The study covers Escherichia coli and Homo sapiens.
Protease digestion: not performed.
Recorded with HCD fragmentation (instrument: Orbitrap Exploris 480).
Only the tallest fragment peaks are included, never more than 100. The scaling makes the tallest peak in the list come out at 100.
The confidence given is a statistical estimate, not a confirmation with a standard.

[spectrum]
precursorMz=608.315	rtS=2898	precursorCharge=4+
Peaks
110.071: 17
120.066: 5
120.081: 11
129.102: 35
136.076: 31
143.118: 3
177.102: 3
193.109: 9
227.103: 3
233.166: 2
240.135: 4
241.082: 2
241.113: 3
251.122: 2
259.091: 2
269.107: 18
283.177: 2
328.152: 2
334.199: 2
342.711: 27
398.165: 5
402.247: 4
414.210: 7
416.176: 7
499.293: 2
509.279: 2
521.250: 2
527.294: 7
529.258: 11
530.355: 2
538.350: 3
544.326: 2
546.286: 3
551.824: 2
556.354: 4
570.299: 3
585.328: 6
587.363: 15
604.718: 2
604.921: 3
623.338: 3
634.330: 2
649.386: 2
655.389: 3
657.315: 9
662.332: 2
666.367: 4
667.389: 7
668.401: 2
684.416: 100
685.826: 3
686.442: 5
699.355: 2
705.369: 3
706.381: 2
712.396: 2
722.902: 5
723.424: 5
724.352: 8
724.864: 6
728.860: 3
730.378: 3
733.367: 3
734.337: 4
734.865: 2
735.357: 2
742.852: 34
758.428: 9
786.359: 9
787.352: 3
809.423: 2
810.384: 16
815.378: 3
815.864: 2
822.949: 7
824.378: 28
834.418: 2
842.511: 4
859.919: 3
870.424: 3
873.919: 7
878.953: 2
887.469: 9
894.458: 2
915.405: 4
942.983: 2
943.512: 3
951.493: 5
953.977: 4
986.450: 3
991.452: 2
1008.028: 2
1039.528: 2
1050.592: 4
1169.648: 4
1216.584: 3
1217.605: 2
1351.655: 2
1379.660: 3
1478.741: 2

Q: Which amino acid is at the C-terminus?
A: Glutamine (Q)

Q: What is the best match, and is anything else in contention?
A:
#1 HMFLQEEAIDRNYVPGKVRQ 99%

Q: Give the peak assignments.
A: 110.071 = immonium H, 120.081 = immonium F, 136.076 = immonium Y, 241.082 = internal EE-18, 241.113 = a2, 259.091 = internal EE, 269.107 = b2, 283.177 = internal PGK, 334.199 = y6-17^2+, 342.711 = y6^2+, 398.165 = b3-18, 402.247 = y3, 416.176 = b3, 529.258 = b4, 538.350 = internal PGKVR, 587.363 = y5, 657.315 = b5, 666.367 = y11^2+, 667.389 = y6-17, 684.416 = y6, 685.826 = b11^2+, 722.902 = y12^2+, 734.337 = b12-17^2+, 742.852 = b12^2+, 758.428 = y13^2+, 786.359 = b6, 815.378 = b13-18^2+, 815.864 = b13-17^2+, 822.949 = y14^2+, 824.378 = b13^2+, 873.919 = b14^2+, 878.953 = y15-17^2+, 887.469 = y15^2+, 915.405 = b7, 942.983 = y16-17^2+, 951.493 = y16^2+, 986.450 = b8, 1008.028 = y17^2+